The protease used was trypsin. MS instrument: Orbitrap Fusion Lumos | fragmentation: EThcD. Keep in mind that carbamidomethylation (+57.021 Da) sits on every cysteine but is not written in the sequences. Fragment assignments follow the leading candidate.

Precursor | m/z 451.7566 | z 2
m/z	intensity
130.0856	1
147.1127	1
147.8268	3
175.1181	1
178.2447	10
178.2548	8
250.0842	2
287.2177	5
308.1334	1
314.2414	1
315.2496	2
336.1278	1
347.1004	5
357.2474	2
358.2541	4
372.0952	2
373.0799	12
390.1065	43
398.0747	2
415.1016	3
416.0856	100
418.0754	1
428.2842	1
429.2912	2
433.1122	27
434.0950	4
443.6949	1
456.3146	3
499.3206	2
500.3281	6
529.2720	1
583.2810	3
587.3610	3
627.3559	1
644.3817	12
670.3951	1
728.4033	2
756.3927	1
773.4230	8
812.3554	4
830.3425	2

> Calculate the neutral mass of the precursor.
The calculation (m/z − 1.00728) × 2 returns 901.499 Da.

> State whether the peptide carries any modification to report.
None to report.

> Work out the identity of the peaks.
147.1127 -> y1+ | 627.3559 -> b7+ | 756.3927 -> b8+ | 287.2177 -> c2+ | 358.2541 -> c3+ | 429.2912 -> c4+ | 500.3281 -> c5+ | 587.3610 -> c6+ | 644.3817 -> c7+ | 773.4230 -> c8+ | 130.0856 -> y1-NH3+ | 357.2474 -> c3-H+ | 428.2842 -> c4-H+ | 499.3206 -> c5-H+ | 728.4033 -> a8+

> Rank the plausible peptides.
RLAAASGEK
Conf.: 98%

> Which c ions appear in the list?
c2, c3, c4, c5, c6, c7 and c8.

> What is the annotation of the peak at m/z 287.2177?
It is c2+ at m/z 287.2177: the first 2 residues (RL), charge 1+.